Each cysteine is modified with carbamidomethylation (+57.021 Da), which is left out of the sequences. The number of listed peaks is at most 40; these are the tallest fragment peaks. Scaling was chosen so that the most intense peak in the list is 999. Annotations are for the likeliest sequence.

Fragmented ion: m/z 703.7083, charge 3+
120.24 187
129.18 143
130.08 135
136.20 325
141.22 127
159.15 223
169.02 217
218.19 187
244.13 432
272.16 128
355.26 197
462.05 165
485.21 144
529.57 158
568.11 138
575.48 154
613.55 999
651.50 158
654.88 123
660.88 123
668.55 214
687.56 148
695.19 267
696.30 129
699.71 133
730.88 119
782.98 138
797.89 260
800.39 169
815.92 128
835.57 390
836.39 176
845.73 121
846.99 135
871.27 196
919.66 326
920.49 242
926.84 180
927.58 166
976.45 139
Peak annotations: y18^3 = 613.55 | a3 = 244.13 | y16^2 = 835.57 | y18^2 = 919.66 | b2 = 159.15 | y17^2 = 871.27 | y2 = 218.19 | y15^2 = 800.39 | y9-NH3 = 927.58 | y7 = 687.56 | y1-H2O = 129.18 | y19^2 = 976.45 | b3 = 272.16
Assignment: TGLPAALDEAEPEKVAEAVAK (good)
Molecular formula: C92H153N23O33
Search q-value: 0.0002
Protein match: Lipoyl synthase (lipA, A9W6I4)
Position in protein: 105-125
Organism: Methylorubrum extorquens

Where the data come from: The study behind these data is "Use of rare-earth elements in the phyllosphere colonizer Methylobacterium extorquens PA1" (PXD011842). The sample originates from Methylorubrum extorquens PA1. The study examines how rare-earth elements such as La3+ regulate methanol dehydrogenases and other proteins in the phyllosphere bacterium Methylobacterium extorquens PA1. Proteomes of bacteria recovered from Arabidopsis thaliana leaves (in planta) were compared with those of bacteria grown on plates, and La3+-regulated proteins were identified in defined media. Sample details: strain: PA1; material: bacterial cells; setting: in planta (Arabidopsis thaliana phyllosphere). The digesting enzyme was trypsin. The spectra come from Orbitrap Fusion, and fragmentation was by HCD. Fragment tolerance: 0.5 m/z.